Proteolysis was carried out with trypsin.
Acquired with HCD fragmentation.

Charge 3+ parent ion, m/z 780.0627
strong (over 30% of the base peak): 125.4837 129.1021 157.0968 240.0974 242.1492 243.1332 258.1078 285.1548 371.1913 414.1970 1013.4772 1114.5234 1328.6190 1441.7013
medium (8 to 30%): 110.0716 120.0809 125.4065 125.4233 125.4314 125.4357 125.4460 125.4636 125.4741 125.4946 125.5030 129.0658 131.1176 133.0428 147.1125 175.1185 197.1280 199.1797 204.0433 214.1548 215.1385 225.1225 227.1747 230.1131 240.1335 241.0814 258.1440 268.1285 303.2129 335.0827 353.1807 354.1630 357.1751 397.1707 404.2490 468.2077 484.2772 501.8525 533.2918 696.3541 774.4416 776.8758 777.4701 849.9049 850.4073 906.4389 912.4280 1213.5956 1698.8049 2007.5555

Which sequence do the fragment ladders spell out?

The uncharged mass of the precursor at m/z 780.0627 (3+) is 2337.166 Da.

y ladder (C-terminus first), start = water + proton (19.018):
y1 147.1125: +128.0947 = K
y3 404.2490: +257.1365 = a gap (could be E + K, or R + T, in either order)
y4 533.2918: +129.0428 = E
y5 696.3541: +163.0623 = Y
y7 912.4280: +216.0739 = a gap (could be D + T, or E + S, in either order)
y8 1013.4772: +101.0492 = T
y9 1114.5234: +101.0462 = T
y10 1213.5956: +99.0722 = V
y11 1328.6190: +115.0234 = D
y12 1441.7013: +113.0823 = L/I
y14 1698.8049: +257.1036 = a gap (could be A + W, or E + Q, in either order)
From the last y ion to the intact peptide (MH+): 639.37 = a gap of unknown composition

b ions read from the N-terminal end; the starting point is a proton (1.007):
b ion 157.0968: +156.0895 = a gap (could be R, or G + V, in either order)
b ion 285.1548: +128.0580 = Q
b ion 414.1970: +129.0422 = E

Joining the ladders at b 414.1970 and y 1698.8049: 226.18 = possibly L/I + L/I

Combined: (156.0895 Da)QE(226.18 Da)(257.1036 Da)LDVTT(216.0739 Da)YE(257.1365 Da)K. These steps give only the mass of each gap. Mass does not tell L from I, so L stands for either.

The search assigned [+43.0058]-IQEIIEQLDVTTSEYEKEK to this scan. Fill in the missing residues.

156.0895 = [+43.0058]-I (calculated 156.090)
226.18 = II (calculated 226.168)
257.1036 = EQ (calculated 257.101)
216.0739 = SE (calculated 216.075)
257.1365 = KE (calculated 257.138)
The peptide's calculated mass is 2337.159 Da.

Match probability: 99%
Peak labels:
129.1021 a1
147.1125 y1
157.0968 b1
199.1797 internal II-CO
214.1548 internal QL-CO
215.1385 internal EI-CO
225.1225 internal EI-H2O
227.1747 internal II
230.1131 internal QE-CO
240.0974 internal QE-H2O
242.1492 internal QL
243.1332 internal EI
258.1078 internal QE
258.1440 y2-H2O
268.1285 b2-NH3
285.1548 b2
353.1807 internal QEI-H2O
357.1751 internal QLD
371.1913 internal QEI
397.1707 b3-NH3
404.2490 y3
414.1970 b3
484.2772 internal QEII
533.2918 y4
696.3541 y5
776.8758 y13-NH3 2+
849.9049 y14 2+
850.4073 y14 2+ 13C
906.4389 y15 2+
912.4280 y7
1013.4772 y8
1114.5234 y9
1213.5956 y10
1328.6190 y11
1441.7013 y12
1698.8049 y14